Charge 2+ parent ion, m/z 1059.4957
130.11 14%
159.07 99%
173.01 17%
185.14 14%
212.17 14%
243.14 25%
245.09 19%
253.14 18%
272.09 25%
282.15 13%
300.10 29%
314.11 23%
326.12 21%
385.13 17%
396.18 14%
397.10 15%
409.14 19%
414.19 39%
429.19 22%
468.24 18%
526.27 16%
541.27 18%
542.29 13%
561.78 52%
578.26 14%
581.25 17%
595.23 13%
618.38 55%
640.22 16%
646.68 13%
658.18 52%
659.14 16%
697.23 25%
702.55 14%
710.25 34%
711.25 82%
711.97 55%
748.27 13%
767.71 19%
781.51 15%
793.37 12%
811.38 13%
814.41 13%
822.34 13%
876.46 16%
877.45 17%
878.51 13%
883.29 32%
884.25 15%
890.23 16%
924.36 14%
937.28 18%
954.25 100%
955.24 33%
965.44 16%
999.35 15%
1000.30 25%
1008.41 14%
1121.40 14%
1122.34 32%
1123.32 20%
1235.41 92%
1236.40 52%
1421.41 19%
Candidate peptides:
* NPSDPM(ox)PQAPALWIETTAY (prob. 0.60)
* NPSDP(ox)MPQAPALWIETTAY (prob. 0.40)
The peaks do not settle the modification site.
Fragment annotation (top candidate): 159.07 is imm W, 253.14 is y2+, 397.10 is b4-NH3+, 414.19 is b4+, 658.18 is b6+, 659.14 is b6+ isotope, 697.23 is y6+, 883.29 is y7+ or b8+, 937.28 is b9-NH3+, 954.25 is b9+, 955.24 is b9+ isotope, 1122.34 is b11+, 1123.32 is b11+ isotope, 1235.41 is b12+ or y11+, 1421.41 is b13+

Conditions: In terms of species, the sample is from Homo sapiens. Conditions of this sample: material: frozen kidney biopsy tissue; extract: IgG co-immunoprecipitation (protein G beads). The protease here was trypsin. Mass spectrometer Orbitrap Fusion Lumos, fragmentation HCD. MS2 resolution: low (0.5 m/z tolerance).